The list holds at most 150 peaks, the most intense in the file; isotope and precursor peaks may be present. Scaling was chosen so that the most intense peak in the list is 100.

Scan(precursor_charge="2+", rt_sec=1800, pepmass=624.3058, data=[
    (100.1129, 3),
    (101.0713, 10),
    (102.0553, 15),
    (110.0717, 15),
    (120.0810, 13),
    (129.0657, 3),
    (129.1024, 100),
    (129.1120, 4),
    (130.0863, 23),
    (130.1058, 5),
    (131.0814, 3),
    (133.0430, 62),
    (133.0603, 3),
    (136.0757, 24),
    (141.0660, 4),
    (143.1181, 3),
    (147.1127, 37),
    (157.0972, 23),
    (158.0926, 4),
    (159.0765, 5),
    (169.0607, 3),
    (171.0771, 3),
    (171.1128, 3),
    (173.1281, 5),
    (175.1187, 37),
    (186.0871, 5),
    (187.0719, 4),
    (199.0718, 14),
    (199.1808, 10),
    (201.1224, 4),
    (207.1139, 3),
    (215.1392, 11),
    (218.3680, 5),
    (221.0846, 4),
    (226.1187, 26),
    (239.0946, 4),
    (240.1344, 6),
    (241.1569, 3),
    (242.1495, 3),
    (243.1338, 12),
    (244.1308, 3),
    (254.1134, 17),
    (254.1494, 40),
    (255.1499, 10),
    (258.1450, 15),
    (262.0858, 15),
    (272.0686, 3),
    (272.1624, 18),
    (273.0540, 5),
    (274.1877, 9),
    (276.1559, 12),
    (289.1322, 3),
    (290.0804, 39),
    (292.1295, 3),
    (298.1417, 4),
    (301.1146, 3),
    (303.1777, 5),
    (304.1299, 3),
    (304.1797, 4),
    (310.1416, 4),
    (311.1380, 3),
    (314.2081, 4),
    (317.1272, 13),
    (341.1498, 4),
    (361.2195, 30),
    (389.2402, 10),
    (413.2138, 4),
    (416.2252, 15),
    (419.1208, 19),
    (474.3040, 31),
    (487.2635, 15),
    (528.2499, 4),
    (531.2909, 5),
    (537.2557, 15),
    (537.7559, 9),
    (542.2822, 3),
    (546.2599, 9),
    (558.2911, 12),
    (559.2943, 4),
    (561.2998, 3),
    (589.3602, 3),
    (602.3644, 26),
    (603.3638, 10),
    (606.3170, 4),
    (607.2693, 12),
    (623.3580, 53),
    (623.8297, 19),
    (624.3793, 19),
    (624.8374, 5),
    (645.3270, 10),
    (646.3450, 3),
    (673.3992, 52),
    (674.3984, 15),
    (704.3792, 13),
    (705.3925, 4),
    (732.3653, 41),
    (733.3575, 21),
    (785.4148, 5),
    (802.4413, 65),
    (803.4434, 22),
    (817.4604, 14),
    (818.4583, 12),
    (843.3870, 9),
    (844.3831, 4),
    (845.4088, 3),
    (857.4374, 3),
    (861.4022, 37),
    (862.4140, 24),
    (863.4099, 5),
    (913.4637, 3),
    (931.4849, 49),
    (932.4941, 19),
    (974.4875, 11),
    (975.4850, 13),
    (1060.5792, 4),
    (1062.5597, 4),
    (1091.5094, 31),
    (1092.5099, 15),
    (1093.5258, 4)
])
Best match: GVC[Carbamidomethyl]EEAQLSVR (prob. 99%)
Chemical formula: C50H86N16O19S
Monoisotopic mass: 1246.5976 Da
Error: -0.4 ppm
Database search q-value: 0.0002
Source protein: Focadhesin (Focad, A2AKG8)
Protein positions: 207-217
Neutral mass: 1246.597 Da
Stretches of unproven order: G1-V2
Annotation: 175.12 y1 | 274.19 y2 | 361.22 y3 | 474.30 y4 | 602.36 y5 | 673.40 y6 | 802.44 y7 | 931.48 y8 | 1091.51 y9 | 546.26 y9^2+ | 157.10 b2 | 317.13 b3 | 158.09 y1-NH3 | 785.41 y7-NH3 | 537.26 y9-H2O^2+ | 129.10 a2 | 289.13 a3 | 419.12 int(C[Carbamidomethyl]EE) | 101.07 imm. Q | 102.06 imm. E | 129.11 imm. R | 133.04 imm. C(cam) | 130.11 a2 isotope | 537.76 y9-H2O^2+ isotope | 603.36 y5 isotope | 674.40 y6 isotope | 803.44 y7 isotope | 932.49 y8 isotope | 1092.51 y9 isotope
Probably co-isolated: ANDKLDTVLEK (2+), giving 147.11 y1 | 186.09 b2 | 276.16 y2 | 301.11 b3 | 389.24 y3 | 589.36 y5 | 704.38 y6 | 857.44 b8

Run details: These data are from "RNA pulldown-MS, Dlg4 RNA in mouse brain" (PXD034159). Organism(s): Mus musculus. Conditions of this sample: material: brain lysate; extract: RNA pulldown eluate (biotin elution). Proteolysis was carried out with trypsin. Acquisition was done on Q Exactive HF.